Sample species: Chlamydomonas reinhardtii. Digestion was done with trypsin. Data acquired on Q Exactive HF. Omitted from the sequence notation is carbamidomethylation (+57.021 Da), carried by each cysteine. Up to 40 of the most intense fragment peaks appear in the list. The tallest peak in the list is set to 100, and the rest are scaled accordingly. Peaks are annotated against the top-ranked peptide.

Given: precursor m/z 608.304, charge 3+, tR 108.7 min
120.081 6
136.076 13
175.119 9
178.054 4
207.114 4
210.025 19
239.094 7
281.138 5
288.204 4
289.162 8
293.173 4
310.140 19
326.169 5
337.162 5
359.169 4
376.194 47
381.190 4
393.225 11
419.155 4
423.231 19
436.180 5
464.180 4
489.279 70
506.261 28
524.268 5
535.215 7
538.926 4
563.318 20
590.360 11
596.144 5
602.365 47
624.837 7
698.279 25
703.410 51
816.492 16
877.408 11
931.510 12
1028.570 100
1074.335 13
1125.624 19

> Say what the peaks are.
immonium Y at 136.076; y1 at 175.119; a2 at 207.114; y3 at 289.162; y6-NH3++ at 293.173; int(PPD) at 310.140; int(PDL) at 326.169; y4-NH3 at 359.169; y4 at 376.194; a5 at 436.180; b5 at 464.180; y5 at 489.279; int(PPDLT) at 524.268; b6 at 535.215; y11++ at 563.318; y6 at 602.365; b7 at 698.279; y7 at 703.410; y8 at 816.492; y10 at 1028.570; y11 at 1125.624

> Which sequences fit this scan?
YAN[+0.9840]GGAYPPDLTLISGGR (confidence 0.90)

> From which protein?
Cytochrome c1 (cyc1, Q9FQ96), residues 176 to 193.

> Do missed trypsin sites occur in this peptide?
No.

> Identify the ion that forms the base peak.
At m/z 1028.570 the ion is y10, which denotes the last 10 residues (PDLTLISGGR), charge 1+.